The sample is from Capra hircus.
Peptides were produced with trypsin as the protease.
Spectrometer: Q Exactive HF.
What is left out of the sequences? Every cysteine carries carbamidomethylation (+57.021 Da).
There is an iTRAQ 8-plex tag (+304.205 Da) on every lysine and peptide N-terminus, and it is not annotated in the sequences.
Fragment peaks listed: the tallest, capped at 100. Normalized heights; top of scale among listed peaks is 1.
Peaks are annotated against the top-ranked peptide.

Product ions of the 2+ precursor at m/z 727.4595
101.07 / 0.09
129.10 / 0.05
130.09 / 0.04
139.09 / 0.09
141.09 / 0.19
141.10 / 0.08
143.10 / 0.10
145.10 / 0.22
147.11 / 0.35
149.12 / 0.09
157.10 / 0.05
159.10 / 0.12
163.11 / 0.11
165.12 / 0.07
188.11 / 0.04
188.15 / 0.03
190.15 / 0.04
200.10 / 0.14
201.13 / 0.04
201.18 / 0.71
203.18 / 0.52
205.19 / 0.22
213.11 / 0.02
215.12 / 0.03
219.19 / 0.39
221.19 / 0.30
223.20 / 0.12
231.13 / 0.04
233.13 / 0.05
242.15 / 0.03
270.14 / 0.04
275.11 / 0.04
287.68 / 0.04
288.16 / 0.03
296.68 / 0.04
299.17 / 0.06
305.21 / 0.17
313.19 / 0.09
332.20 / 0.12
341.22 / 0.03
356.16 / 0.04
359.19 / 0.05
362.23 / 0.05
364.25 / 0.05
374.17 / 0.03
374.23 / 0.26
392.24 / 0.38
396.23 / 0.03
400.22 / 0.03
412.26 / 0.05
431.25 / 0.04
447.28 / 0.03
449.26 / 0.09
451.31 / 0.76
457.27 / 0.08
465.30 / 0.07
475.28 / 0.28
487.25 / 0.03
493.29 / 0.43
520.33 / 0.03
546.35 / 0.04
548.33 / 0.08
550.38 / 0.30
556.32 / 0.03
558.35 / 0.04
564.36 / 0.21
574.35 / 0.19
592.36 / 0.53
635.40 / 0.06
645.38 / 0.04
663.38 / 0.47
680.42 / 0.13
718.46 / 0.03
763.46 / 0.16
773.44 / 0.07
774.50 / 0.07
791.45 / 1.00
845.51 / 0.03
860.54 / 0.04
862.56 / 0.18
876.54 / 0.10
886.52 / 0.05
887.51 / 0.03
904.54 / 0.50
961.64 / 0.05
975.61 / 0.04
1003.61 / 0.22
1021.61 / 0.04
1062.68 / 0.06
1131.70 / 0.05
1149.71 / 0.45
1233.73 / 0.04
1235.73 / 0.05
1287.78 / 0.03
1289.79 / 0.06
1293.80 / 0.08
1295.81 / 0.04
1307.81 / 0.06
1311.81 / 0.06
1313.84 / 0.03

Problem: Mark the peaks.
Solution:
mz,ion
451.31,y1
550.38,y2
862.56,y5
961.64,y6
1062.68,y7
392.24,b1
493.29,b2
592.36,b3
791.45,b5
904.54,b6
1003.61,b7
774.50,y4-NH3
475.28,b2-H2O
574.35,b3-H2O
645.38,b4-H2O
773.44,b5-H2O
886.52,b6-H2O
887.51,b6-NH3
364.25,a1
465.30,a2
564.36,a3
763.46,a5
876.54,a6
975.61,a7
200.10,int. AQ
242.15,int. QL
299.17,int. VAQ
313.19,int. AQL
341.22,int. QLV
400.22,int. TVAQ
101.07,Q immonium
305.21,tag ion

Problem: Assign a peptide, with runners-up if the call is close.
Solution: {"STVAQLVK": "99%"}

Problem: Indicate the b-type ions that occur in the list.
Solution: b1, b2, b3, b5, b6 and b7.